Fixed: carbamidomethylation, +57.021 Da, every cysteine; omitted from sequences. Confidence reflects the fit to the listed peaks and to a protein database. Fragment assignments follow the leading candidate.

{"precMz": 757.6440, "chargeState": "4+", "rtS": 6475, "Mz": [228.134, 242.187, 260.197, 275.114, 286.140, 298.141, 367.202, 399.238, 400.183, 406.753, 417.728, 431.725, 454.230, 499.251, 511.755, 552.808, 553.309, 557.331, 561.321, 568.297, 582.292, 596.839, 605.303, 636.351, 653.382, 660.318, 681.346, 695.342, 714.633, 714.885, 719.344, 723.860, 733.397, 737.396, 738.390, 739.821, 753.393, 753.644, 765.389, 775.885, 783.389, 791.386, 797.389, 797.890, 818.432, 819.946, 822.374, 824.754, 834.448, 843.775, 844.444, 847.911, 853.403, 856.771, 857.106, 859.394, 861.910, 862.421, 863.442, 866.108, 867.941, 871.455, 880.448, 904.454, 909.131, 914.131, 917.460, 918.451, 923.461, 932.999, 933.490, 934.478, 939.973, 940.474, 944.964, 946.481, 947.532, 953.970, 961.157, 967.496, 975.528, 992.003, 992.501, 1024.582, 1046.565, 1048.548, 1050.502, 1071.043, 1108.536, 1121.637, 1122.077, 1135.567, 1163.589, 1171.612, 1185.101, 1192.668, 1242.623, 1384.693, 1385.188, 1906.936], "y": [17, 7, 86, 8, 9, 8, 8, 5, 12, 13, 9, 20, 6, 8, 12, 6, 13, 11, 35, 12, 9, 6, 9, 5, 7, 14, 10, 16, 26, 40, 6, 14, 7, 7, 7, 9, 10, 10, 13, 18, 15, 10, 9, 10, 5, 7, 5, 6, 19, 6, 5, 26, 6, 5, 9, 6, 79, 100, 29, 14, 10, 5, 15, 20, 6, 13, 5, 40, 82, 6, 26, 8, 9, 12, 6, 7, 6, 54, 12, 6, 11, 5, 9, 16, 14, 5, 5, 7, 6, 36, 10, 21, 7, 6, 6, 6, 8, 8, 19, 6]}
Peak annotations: no assignments
Ranked matches: none found

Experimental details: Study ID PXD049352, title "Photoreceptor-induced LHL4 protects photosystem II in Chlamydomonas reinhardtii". Material from Chlamydomonas reinhardtii was analysed. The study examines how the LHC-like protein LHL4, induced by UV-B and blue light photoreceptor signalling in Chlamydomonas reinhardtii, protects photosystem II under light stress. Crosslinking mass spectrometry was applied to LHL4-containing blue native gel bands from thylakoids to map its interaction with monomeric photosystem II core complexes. The protease used was trypsin. Tandem mass spectra were obtained on Orbitrap Exploris 480.